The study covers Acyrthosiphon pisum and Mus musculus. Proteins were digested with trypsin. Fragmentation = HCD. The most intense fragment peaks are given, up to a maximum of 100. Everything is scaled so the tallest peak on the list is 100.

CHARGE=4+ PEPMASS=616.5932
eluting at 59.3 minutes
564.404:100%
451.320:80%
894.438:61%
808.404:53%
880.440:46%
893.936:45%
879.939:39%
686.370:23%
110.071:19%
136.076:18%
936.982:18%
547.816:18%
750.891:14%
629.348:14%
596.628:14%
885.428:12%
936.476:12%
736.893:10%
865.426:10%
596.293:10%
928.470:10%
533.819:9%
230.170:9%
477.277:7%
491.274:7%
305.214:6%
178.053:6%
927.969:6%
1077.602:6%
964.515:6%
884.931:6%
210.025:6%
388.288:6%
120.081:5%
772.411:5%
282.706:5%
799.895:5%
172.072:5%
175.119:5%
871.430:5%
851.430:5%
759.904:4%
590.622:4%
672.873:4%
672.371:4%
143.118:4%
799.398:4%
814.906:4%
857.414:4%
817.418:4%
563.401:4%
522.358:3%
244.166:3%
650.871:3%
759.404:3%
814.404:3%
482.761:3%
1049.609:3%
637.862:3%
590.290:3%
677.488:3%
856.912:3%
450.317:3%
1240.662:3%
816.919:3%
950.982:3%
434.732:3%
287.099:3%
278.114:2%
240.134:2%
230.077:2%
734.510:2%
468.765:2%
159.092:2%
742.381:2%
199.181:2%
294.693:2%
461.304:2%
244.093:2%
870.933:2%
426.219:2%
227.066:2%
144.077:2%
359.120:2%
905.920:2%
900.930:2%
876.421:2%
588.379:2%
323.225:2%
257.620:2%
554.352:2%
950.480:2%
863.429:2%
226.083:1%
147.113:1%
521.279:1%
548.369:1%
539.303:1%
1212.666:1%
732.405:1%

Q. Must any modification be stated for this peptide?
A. Yes, record carbamidomethylation on C7 and a TMTpro tag on K18.

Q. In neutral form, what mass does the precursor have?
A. 2462.344 Da = 4 × (m/z − 1.00728).

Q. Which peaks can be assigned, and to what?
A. 451.320 -> y1 +K[TMTpro], 564.404 -> y2 +I, 282.706 -> y2(2+), 677.488 -> y3 +I, 734.510 -> y4 +G, 554.352 -> b4, 434.732 -> b7(2+) +GPC[Carbamidomethyl], 491.274 -> b8(2+) +I, 547.816 -> b9(2+) +I, 629.348 -> b10(2+) +Y, 686.370 -> b11(2+) +N, 750.891 -> b12(2+) +E, 808.404 -> b13(2+) +D, 865.426 -> b14(2+) +N, 893.936 -> b15(2+) +G, 596.293 -> b15(3+), 950.480 -> b16(2+) +I, 851.430 -> b7-NH3, 426.219 -> b7-NH3(2+), 964.515 -> b8-NH3, 482.761 -> b8-NH3(2+), 1077.602 -> b9-NH3, 539.303 -> b9-NH3(2+), 1240.662 -> b10-NH3, 742.381 -> b12-NH3(2+), 799.398 -> b13-H2O(2+), 799.895 -> b13-NH3(2+), 856.912 -> b14-NH3(2+), 884.931 -> b15-H2O(2+), 885.428 -> b15-NH3(2+), 144.077 -> internal NG-CO, 172.072 -> internal NG, 226.083 -> internal NE-H2O, 230.077 -> internal DN, 244.093 -> internal NE, 278.114 -> internal YN, 287.099 -> internal DNG, 359.120 -> internal NED, 136.076 -> imm. Y, 305.214 -> tag ion, 596.628 -> b15(3+) M+1, 857.414 -> b14-NH3(2+) M+1, 894.438 -> b15(2+) M+1, 950.982 -> b16(2+) M+1

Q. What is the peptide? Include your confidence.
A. IQRRGPC[Carbamidomethyl]IIYNEDNGIIK[TMTpro] [99%]

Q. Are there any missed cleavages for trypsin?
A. Missed cleavages: 2; C-terminal to R3 and R4.